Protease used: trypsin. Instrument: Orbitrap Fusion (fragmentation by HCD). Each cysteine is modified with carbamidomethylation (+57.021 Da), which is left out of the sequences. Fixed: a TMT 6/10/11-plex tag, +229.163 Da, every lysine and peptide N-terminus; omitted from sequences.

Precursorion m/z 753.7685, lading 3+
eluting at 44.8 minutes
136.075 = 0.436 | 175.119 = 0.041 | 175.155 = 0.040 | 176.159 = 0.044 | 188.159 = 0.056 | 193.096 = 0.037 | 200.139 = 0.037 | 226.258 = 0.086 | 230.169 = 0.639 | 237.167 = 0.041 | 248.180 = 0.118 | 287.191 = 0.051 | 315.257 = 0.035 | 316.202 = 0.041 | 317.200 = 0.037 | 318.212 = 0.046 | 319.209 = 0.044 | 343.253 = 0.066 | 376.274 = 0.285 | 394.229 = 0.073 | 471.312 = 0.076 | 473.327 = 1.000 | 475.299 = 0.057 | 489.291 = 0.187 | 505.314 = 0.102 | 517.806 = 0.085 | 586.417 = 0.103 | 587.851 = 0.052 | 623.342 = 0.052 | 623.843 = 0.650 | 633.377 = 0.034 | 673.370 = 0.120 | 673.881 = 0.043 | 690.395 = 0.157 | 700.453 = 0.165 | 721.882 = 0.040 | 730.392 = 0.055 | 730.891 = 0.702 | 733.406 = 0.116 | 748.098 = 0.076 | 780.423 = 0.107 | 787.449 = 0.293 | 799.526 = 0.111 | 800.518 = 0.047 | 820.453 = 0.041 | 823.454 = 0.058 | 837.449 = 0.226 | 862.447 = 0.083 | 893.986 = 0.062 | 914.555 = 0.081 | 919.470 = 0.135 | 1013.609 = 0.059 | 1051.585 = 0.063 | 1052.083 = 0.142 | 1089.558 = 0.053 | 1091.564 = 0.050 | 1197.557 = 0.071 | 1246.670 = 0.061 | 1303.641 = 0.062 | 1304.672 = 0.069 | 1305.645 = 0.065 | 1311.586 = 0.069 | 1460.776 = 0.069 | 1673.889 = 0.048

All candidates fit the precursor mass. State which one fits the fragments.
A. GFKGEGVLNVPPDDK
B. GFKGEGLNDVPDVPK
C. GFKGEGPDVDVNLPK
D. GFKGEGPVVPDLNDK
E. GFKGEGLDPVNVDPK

C
Count the b and y ions that match: 4 for A, 7 for B, 20 for C, 4 for D and 7 for E.

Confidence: 99%
Annotated peaks:
230.169 tag ion
237.167 y(2)++
287.191 b(1)
376.274 y(1)
473.327 y(2)
489.291 b(5)++
517.806 b(6)++
586.417 y(3)
623.843 b(8)++
673.370 b(9)++
700.453 y(4)
721.882 b(10)-H2O++
730.891 b(10)++
748.098 parent-NH3+++
780.423 b(11)++
799.526 y(5)
837.449 b(12)++
893.986 b(13)++
914.555 y(6)
1013.609 y(7)
1246.670 b(8)
1460.776 b(10)
1673.889 b(12)